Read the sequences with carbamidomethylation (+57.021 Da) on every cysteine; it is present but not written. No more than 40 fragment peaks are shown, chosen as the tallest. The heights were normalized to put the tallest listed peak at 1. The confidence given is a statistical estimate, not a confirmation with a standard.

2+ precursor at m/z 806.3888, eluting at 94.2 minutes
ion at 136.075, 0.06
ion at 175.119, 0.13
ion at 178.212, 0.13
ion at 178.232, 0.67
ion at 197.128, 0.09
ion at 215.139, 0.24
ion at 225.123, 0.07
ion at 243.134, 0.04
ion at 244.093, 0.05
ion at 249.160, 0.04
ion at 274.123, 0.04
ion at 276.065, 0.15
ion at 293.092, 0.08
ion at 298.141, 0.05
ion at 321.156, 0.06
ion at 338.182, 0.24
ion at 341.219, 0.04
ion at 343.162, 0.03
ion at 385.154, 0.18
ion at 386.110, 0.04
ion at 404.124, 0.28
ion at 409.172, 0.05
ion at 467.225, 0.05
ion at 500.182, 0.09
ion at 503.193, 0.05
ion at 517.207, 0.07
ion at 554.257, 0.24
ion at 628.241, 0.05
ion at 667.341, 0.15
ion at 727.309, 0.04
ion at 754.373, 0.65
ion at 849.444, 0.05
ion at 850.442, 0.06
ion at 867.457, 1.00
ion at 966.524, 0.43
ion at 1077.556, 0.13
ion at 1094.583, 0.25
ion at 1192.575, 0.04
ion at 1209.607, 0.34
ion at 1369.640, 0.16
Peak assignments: {"y1": 175.119, "y2": 338.182, "y3": 467.225, "y4": 554.257, "y5": 667.341, "y6": 754.373, "y7": 867.457, "y8": 966.524, "y9": 1094.583, "y10": 1209.607, "y11": 1369.640, "b2": 243.134, "y2-NH3": 321.156, "y7-H2O": 849.444, "y9-NH3": 1077.556, "y10-NH3": 1192.575, "b2-H2O": 225.123, "b3-H2O": 385.154, "b4-H2O": 500.182, "b5-H2O": 628.241, "b6-H2O": 727.309, "a2": 215.139, "internal-DQ": 244.093, "internal-LC": 274.123, "internal-CD": 276.065, "internal-QVL": 341.219, "internal-DQV": 343.162, "internal-CDQ": 404.124, "internal-CDQV": 503.193, "internal-LCDQ": 517.207, "imm. Y": 136.075}
Peptide matches: {"ELCDQVLSLSEYR": "99%"}
Error: +1.3 ppm
Intensity explained: 82%
Bond coverage: 11 of 12
Source protein: Probable nucleolar protein 5-2 (NOP5-2, Q9MAB3)
Protein positions: 255-267

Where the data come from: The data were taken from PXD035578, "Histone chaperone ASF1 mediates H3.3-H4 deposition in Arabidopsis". Taxonomy: Arabidopsis thaliana. Co-immunoprecipitation of epitope-tagged ASF1 from young inflorescences; urea digestion with Lys-C and trypsin; C18 desalting; 140 min nano-LC gradient on an in-house ReproSil C18 column; Orbitrap Fusion/Lumos MS/MS. Conditions of this sample: strain: Col-0; method: IP-MS, 140 min gradient, Orbitrap. Proteolytic enzyme: trypsin. Fragmented using HCD.